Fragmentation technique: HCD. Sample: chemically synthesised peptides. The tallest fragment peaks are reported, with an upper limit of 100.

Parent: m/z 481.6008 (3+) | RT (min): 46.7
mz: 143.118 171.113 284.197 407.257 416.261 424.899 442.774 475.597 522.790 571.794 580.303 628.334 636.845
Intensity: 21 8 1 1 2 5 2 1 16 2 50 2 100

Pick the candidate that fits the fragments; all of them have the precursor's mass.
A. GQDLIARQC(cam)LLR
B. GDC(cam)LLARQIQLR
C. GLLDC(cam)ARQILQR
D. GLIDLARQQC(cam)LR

C, sequence GLLDC(cam)ARQILQR. Matches (b and y ions) = 0 for A, 3 for B, 8 for C and 5 for D.

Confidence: very strong
Identified fragments:
- 636.845: y10(2+)
- 580.303: y9(2+)
- 143.118: a2
- 522.790: y8(2+)
- 171.113: b2
- 424.899: y10(3+)
- 628.334: y10-NH3(2+)
- 442.774: y7(2+)
- 416.261: y3
- 571.794: y9-NH3(2+)
- 284.197: b3
- 475.597: parent-H2O(3+)
- 407.257: y6(2+)